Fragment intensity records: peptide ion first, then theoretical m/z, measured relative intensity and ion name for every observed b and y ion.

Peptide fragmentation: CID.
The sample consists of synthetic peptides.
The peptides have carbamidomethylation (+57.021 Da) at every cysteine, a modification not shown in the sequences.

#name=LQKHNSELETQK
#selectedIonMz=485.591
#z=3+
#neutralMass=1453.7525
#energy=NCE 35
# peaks
607.312 = 100 = y10²⁺
543.265 = 51 = y9²⁺
618.346 = 44 = y5
475.756 = 40 = b8²⁺
654.831 = 38 = b11²⁺
671.341 = 38 = y11²⁺
419.214 = 31 = b7²⁺
242.150 = 24 = b2
376.219 = 24 = y3
505.262 = 24 = y4
540.278 = 22 = b9²⁺
747.388 = 22 = y6
311.177 = 13 = b5²⁺
354.693 = 13 = b6²⁺
834.420 = 13 = y7
590.801 = 11 = b10²⁺
474.735 = 9 = y8²⁺
309.676 = 7 = y5²⁺
507.304 = 7 = b4
621.347 = 7 = b5
147.113 = 4 = y1
417.714 = 4 = y7²⁺
837.421 = 4 = b7
948.463 = 4 = y8
1085.522 = 4 = y9
275.171 = 2 = y2
370.245 = 2 = b3

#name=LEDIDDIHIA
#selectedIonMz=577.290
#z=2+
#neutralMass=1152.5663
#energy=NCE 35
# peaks
911.447 = 100 = y8
683.336 = 50 = y6
568.309 = 30 = y5
243.134 = 27 = b2
358.161 = 24 = b3
796.420 = 19 = y7
453.282 = 18 = y4
340.198 = 13 = y3
532.767 = 13 = b9²⁺
701.299 = 12 = b6
951.442 = 12 = b8
471.245 = 11 = b4
476.225 = 9 = b8²⁺
814.383 = 8 = b7
520.748 = 6 = y9²⁺
1040.490 = 6 = y9
456.227 = 4 = y8²⁺
586.272 = 4 = b5
203.139 = 3 = y2

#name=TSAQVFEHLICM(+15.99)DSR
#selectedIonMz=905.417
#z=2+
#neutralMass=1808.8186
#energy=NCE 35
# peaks
1047.471 = 100 = y8
1323.582 = 97 = y10
1126.589 = 90 = b10
1548.682 = 87 = b13
797.328 = 82 = y6
684.244 = 81 = y5
1013.505 = 74 = b9
1176.514 = 61 = y9
811.377 = 47 = y13²⁺
262.151 = 32 = y2
711.829 = 23 = y11²⁺
1422.650 = 21 = y11
1550.709 = 19 = y12
487.251 = 16 = b5
763.362 = 16 = b7
910.412 = 16 = y7
524.213 = 13 = y4
1286.620 = 11 = b11
1635.714 = 11 = b14
775.858 = 10 = y12²⁺
854.893 = 10 = y14²⁺
377.178 = 8 = y3
388.183 = 8 = b4
634.320 = 8 = b6
662.295 = 8 = y10²⁺
774.845 = 8 = b13²⁺
717.331 = 6 = b12²⁺
588.760 = 5 = y9²⁺
818.361 = 5 = b14²⁺
563.798 = 3 = b10²⁺
1433.655 = 3 = b12

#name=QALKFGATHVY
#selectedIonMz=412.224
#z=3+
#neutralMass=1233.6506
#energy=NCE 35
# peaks
518.285 = 100 = y9²⁺
519.256 = 100 = y4
397.695 = 38 = y7²⁺
182.081 = 35 = y1
461.743 = 35 = y8²⁺
527.296 = 35 = b10²⁺
281.150 = 30 = y2
590.293 = 15 = y5
313.187 = 12 = b3
477.761 = 12 = b9²⁺
647.315 = 12 = y6
295.650 = 8 = y5²⁺
553.803 = 8 = y10²⁺
324.161 = 2 = y6²⁺
794.383 = 2 = y7

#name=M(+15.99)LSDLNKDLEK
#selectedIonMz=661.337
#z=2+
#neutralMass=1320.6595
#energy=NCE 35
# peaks
1061.547 = 100 = y9
933.435 = 69 = b8
389.239 = 62 = y3
859.488 = 54 = y7
1175.561 = 54 = b10
531.277 = 46 = y9²⁺
974.515 = 46 = y8
746.404 = 38 = y6
261.127 = 31 = b2
504.266 = 31 = y4
463.186 = 23 = b4
1046.519 = 23 = b9
276.155 = 15 = y2
632.361 = 15 = y5
348.159 = 8 = b3
576.270 = 8 = b5
587.819 = 8 = y10²⁺

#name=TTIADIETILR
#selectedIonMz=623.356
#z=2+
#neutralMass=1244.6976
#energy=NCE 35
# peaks
930.525 = 100 = y8
859.488 = 81 = y7
522.308 = 60 = y9²⁺
631.377 = 54 = y5
1043.609 = 54 = y9
502.251 = 48 = b5
744.461 = 46 = y6
288.203 = 23 = y2
401.287 = 15 = y3
387.224 = 14 = b4
615.335 = 13 = b6
1071.593 = 11 = b10
316.187 = 9 = b3
203.103 = 8 = b2
958.509 = 8 = b9
845.425 = 6 = b8
572.832 = 3 = y10²⁺
175.119 = 1 = y1

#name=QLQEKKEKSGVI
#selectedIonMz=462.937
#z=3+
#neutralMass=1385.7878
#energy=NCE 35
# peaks
444.779 = 100 = y8²⁺
628.354 = 57 = b11²⁺
380.732 = 29 = y7²⁺
573.330 = 29 = y10²⁺
629.872 = 29 = y11²⁺

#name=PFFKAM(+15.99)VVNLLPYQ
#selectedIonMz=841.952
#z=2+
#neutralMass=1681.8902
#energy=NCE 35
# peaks
1276.712 = 100 = b11
407.193 = 53 = y3
768.918 = 19 = b13²⁺
936.501 = 16 = b8
520.277 = 12 = y4
1163.613 = 12 = y10
747.404 = 9 = y6
738.364 = 4 = b6
793.426 = 4 = y13²⁺
1050.544 = 4 = b9
633.361 = 3 = y5
687.386 = 3 = b12²⁺
719.892 = 3 = y12²⁺
1291.708 = 3 = y11
310.140 = 2 = y2
392.197 = 2 = b3
582.318 = 2 = b10²⁺
638.860 = 2 = b11²⁺
945.540 = 2 = y8
1092.576 = 2 = y9
1438.776 = 2 = y12
1536.828 = 2 = b13

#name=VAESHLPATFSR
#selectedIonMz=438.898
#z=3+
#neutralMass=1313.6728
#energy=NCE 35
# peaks
572.791 = 100 = y10²⁺
608.309 = 66 = y11²⁺
339.682 = 39 = y6²⁺
637.330 = 18 = b6
678.357 = 17 = y6
171.113 = 15 = b2
508.270 = 13 = y9²⁺
510.267 = 13 = y4
409.219 = 12 = y3
403.214 = 11 = b8²⁺
319.169 = 9 = b6²⁺
396.224 = 8 = y7²⁺
524.246 = 8 = b5
581.304 = 7 = y5
387.187 = 6 = b4
527.272 = 6 = b10²⁺
262.151 = 5 = y2
367.695 = 5 = b7²⁺
464.754 = 5 = y8²⁺
175.119 = 3 = y1
255.637 = 3 = y4²⁺
453.738 = 3 = b9²⁺
300.155 = 2 = b3
570.788 = 2 = b11²⁺
805.420 = 2 = b8
205.113 = 1 = y3²⁺
791.441 = 1 = y7

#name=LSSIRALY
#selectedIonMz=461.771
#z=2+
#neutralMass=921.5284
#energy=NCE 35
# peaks
741.462 = 100 = b7
722.420 = 97 = y6
182.081 = 61 = y1
371.235 = 43 = b7²⁺
201.123 = 34 = b2
809.452 = 24 = y7
522.303 = 20 = y4
295.165 = 19 = y2
628.378 = 15 = b6
405.229 = 13 = y7²⁺
635.388 = 11 = y5
361.713 = 9 = y6²⁺
557.341 = 9 = b5
288.155 = 7 = b3
314.692 = 3 = b6²⁺
366.202 = 3 = y3
401.239 = 3 = b4
261.655 = 1 = y4²⁺
279.174 = 1 = b5²⁺

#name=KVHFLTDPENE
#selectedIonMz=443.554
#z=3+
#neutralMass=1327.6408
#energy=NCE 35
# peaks
534.280 = 100 = b9²⁺
591.301 = 63 = b10²⁺
421.232 = 28 = b7²⁺
262.103 = 16 = y2
469.758 = 15 = b8²⁺
148.060 = 8 = y1
365.230 = 4 = b3
841.457 = 4 = b7
313.195 = 3 = b5²⁺
488.199 = 3 = y4
228.171 = 2 = b2
363.719 = 2 = b6²⁺
391.146 = 2 = y3
551.246 = 2 = y9²⁺
600.780 = 1 = y10²⁺
625.382 = 1 = b5